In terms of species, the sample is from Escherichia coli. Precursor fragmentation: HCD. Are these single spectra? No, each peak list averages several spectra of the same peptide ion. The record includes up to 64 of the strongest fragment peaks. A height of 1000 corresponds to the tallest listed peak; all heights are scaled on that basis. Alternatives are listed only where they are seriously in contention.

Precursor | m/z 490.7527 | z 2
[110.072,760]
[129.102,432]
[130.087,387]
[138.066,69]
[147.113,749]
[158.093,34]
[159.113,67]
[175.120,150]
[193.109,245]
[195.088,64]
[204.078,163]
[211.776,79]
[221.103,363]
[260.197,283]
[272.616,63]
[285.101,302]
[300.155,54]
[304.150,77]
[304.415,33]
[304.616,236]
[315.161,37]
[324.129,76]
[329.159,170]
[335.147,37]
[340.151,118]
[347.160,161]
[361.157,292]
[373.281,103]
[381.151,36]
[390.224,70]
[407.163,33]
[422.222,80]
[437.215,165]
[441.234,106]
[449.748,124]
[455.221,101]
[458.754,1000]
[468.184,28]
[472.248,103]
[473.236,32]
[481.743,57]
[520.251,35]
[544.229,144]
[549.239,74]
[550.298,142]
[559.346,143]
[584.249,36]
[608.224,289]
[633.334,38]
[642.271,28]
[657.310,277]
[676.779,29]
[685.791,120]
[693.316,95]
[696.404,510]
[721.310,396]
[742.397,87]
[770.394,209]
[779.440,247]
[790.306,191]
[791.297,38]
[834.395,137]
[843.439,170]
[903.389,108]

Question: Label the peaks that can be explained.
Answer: 147.11 [y1 +K]; 260.20 [y2 +L]; 373.28 [y3 +L]; 559.35 [y5 +GE]; 696.40 [y6 +H]; 843.44 [y7 +M[+15.9949]]; 422.22 [y7^2+]; 285.10 [b2 +HM[+15.9949]]; 608.22 [b5 +HGE]; 304.62 [b5^2+]; 721.31 [b6 +L]; 361.16 [b6^2+]; 834.40 [b7 +L]; 129.10 [y1-H2O]; 130.09 [y1-NH3]; 779.44 [y7-CH4SO]; 390.22 [y7-CH4SO^2+]; 221.10 [b2-CH4SO]; 544.23 [b5-CH4SO]; 657.31 [b6-CH4SO]; 770.39 [b7-CH4SO]; 693.32 [a6]; 458.75 [precursor-CH4SO^2+]; 481.74 [precursor-H2O^2+]; 195.09 [HG internal]; 300.16 [GEL internal]; 324.13 [HGE internal]; 437.22 [HGEL internal]; 110.07 [H immonium]

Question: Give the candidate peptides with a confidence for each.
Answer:
  HM[+15.9949]HGELLK, probability 0.99

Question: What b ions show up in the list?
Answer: b2, b5, b6 and b7.